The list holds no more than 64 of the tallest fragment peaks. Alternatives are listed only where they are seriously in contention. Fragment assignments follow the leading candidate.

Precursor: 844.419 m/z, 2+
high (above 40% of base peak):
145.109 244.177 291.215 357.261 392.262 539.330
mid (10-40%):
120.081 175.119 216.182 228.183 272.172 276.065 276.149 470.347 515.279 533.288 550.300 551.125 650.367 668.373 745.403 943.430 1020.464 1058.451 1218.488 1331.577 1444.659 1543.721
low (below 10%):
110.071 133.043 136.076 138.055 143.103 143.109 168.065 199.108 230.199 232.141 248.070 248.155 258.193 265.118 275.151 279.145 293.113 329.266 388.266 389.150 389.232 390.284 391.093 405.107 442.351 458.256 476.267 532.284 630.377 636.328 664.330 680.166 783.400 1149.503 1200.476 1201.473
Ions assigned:
291.215,y1 +K[iTRAQ4plex]
392.262,y2 +T
539.330,y3 +F
668.373,y4 +E
783.400,y5 +D
943.430,y6 +C[Carbamidomethyl]
1058.451,y7 +D
1218.488,y8 +C[Carbamidomethyl]
1331.577,y9 +L
1444.659,y10 +L
244.177,b1 +[iTRAQ4plex]-V
357.261,b2 +L
470.347,b3 +L
630.377,b4 +C[Carbamidomethyl]
745.403,b5 +D
1020.464,b7 +C[Carbamidomethyl]D
1149.503,b8 +E
650.367,y4-H2O
1200.476,y8-H2O
216.182,a1
329.266,a2
442.351,a3
248.070,internal-C[Carbamidomethyl]D-CO
276.065,internal-C[Carbamidomethyl]D
389.150,internal-LC[Carbamidomethyl]D
391.093,internal-DC[Carbamidomethyl]D
405.107,internal-C[Carbamidomethyl]DE
551.125,internal-C[Carbamidomethyl]DC[Carbamidomethyl]D
120.081,F immonium
133.043,C(cam) immonium
145.109,cleaved tag
1201.473,y8-H2O iso1
Interpretation: [iTRAQ4plex]-VLLC[Carbamidomethyl]DC[Carbamidomethyl]DEFTK[iTRAQ4plex]
Match confidence: 99%
Modifications: an iTRAQ 4-plex tag on the N-terminus, carbamidomethylation on C4, carbamidomethylation on C6 and an iTRAQ 4-plex tag on K11
Elemental formula: C67[13C]6H118N16[15N]2O23S2
Theoretical neutral mass: 1686.8201 Da
Share of listed intensity explained: 74%
Bonds covered: 10 of 10
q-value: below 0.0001
Protein: EF-hand domain-containing family member C2 (Efhc2, Q9D485)
Protein positions: 351-361
Organism: Mus musculus
Residues the ladder does not order: none

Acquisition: Organism(s): Mus musculus. Conditions of this sample: material: sperm; itraq mix: Cmtm4 knockout and wild type. Peptides were produced with trypsin as the protease. Instrument = Q Exactive.